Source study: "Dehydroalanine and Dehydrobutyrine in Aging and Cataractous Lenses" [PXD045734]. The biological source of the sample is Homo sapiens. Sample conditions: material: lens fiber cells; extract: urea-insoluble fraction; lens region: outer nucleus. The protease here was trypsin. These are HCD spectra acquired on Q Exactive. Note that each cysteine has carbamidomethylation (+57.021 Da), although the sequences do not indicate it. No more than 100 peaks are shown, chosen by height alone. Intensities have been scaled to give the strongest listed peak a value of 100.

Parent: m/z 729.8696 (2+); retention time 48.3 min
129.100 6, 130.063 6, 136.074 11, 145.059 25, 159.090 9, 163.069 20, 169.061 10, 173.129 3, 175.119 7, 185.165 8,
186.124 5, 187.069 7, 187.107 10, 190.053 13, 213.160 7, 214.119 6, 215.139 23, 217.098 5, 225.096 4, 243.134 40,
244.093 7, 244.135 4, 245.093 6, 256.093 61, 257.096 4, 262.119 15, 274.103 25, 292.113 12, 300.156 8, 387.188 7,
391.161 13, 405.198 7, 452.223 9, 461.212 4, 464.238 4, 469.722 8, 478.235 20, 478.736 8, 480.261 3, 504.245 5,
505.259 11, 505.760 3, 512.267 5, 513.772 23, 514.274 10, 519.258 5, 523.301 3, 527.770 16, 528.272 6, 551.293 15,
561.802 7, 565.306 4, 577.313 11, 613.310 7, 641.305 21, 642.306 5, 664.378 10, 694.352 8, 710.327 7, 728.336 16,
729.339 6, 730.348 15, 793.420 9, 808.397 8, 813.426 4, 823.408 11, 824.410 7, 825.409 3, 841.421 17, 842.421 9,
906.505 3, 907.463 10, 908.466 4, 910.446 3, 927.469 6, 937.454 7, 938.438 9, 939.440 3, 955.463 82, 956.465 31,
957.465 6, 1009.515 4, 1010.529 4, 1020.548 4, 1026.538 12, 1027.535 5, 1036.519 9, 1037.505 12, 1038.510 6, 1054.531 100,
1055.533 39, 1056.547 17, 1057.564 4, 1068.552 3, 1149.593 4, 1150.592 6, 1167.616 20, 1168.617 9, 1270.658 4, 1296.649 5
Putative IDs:
1) FNEIHSLNVLEGS (confidence 99%)
PTMs: none
Elemental formula: C64H99N17O22
Theoretical neutral mass: 1457.7151 Da
Precursor error: +6.6 ppm
Backbone bonds with an ion: 9 of 12
Protein: Gamma-crystallin D (CRYGD, P07320)
Species: Homo sapiens
Measured neutral mass: 1457.725 Da
Specificity: one end was not made by the enzyme
Marked peaks: b9 = 1054.531 | b8 = 955.463 | int. EI = 243.134 | b9 isotope = 1055.533 | b8 isotope = 956.465 | y2-H2O = 145.059 | y3-H2O = 274.103 | int. EI-CO = 215.139 | b5 = 641.305 | y2 = 163.069 | b8++ = 478.235 | b10 = 1167.616 | b7 = 841.421 | b9++ = 527.770 | b2 = 262.119 | b3 = 391.161 | a9 = 1026.538 | y3 = 292.113 | b9-NH3 = 1037.505 | b7-H2O = 823.408 | b9-H2O = 1036.519 | b10 isotope = 1168.617 | b7 isotope = 842.421 | b8-NH3 = 938.438 | int. HSLN = 452.223 | b8++ isotope = 478.736 | b8-NH3++ = 469.722 | int. LEG = 300.156 | int. VL-CO = 185.165 | a5 = 613.310 | b8-H2O = 937.454 | int. NE = 244.093 | y4-H2O = 387.188 | y4 = 405.198 | b7-H2O isotope = 824.410 | int. VL = 213.160 | b6-H2O = 710.327 | a8 = 927.469 | int. NV = 214.119 | b8 2nd isotope = 957.465 | b10-NH3 = 1150.592 | b9-NH3 isotope = 1038.510 | b9++ isotope = 528.272 | b2-NH3 = 245.093 | int. NV-CO = 186.124 | b5 isotope = 642.306 | b11 = 1296.649 | a9 isotope = 1027.535 | b9-NH3++ = 519.258 | b4 = 504.245 | a7 = 813.426 | int. EI isotope = 244.135 | b8-NH3 isotope = 939.440 | b7-H2O 2nd isotope = 825.409